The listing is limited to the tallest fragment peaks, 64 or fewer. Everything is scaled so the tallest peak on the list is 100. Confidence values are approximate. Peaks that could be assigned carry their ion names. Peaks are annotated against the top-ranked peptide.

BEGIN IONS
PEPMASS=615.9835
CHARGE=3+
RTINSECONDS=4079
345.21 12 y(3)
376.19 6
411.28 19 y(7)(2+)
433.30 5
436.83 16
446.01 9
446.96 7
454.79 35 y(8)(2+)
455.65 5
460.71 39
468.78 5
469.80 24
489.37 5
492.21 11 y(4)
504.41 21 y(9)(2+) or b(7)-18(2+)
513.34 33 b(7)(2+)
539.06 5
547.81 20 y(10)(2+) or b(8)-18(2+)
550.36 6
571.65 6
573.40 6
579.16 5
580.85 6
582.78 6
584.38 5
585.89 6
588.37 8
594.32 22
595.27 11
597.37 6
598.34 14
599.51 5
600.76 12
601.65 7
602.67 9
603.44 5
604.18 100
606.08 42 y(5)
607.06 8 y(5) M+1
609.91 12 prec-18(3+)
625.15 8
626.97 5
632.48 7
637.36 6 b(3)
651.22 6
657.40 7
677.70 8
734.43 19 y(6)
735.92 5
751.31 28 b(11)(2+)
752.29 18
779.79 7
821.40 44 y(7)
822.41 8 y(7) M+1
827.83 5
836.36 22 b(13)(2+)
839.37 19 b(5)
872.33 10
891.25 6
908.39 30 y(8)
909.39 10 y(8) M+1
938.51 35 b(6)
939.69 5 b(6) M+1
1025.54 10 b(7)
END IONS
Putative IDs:
- [+229.1629]-FLFDSVSSQNM[+15.9949]GLR, probability 99%
Molecular formula: C78[13C]4H129N20[15N]O25S; Calculated mass: 1844.9294 Da; Error: -0.4 ppm; Intensity explained: 49%; From protein: Importin-5 (Ipo5, Q8BKC5); Taxon: Mus musculus; Measured neutral mass: 1844.929 Da

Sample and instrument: Species in the dataset: Homo sapiens and Mus musculus. The enzyme used for digestion was trypsin. For these spectra the fragmentation method was CID. Fragment tolerance: 0.5 m/z.